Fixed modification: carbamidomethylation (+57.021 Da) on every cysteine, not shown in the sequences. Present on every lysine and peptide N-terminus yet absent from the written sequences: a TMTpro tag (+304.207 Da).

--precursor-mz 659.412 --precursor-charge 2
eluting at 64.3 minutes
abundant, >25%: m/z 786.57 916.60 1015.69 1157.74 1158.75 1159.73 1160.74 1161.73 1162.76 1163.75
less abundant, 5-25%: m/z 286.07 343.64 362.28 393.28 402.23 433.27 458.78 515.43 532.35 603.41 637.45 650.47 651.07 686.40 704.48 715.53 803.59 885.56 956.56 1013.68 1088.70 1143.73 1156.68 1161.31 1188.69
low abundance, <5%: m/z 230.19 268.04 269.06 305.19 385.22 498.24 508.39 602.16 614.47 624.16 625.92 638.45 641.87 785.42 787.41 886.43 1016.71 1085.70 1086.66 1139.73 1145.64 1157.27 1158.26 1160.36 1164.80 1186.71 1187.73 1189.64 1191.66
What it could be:
1. GAVATVLVQR 99%
Formula: C52[13C]7H105N15[15N]2O16
Theoretical neutral mass: 1316.8101 Da
Precursor neutral mass: 1316.809 Da
Residues whose order the peaks leave open: none
Peak annotations:
286.07 y2-NH3
362.28 b1
385.22 y3-NH3
402.23 y3
433.27 b2
498.24 y4-NH3
515.43 y4
532.35 b3
603.41 b4
614.47 y5
650.47 precursor-H2O^2
686.40 b5-H2O
704.48 b5
715.53 y6
785.42 b6-H2O
786.57 y7
787.41 y7 isotope
803.59 b6
885.56 y8
886.43 y8 isotope
916.60 b7
956.56 y9
1015.69 b8
1016.71 b8 isotope
1143.73 b9

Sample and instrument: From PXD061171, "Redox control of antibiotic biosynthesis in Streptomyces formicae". The sample material stems from Streptomyces formicae. The protease used was trypsin. Setup: Orbitrap Eclipse, CID. Fragment m/z values are accurate only to about 0.5.